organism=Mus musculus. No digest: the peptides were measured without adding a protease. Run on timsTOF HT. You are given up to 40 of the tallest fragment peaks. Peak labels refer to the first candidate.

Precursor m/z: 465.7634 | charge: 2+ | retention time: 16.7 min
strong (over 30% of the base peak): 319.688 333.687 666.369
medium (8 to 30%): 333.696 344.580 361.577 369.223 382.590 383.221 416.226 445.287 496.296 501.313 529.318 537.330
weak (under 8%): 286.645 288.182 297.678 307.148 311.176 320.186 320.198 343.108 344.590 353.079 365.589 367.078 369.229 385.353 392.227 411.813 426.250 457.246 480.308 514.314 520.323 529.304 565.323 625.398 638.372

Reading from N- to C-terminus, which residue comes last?
F (phenylalanine).

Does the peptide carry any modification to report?
Nope.

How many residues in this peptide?
8 amino acid residues.

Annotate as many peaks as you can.
416.23 b4; 529.30 b5; 666.37 b6; 333.69 b6 2+; 383.22 b7 2+; 501.31 a5; 638.37 a6; 457.25 p-NH3 2+

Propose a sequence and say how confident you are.
TGTRIHVF
Posterior probability: 90%

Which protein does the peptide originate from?
Ectonucleoside triphosphate diphosphohydrolase 6 (Entpd6, Q3U0P5), residues 83 to 90.

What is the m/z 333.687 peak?
The signal at m/z 333.687 corresponds to b6 2+, namely the first 6 residues (TGTRIH), charge 2+.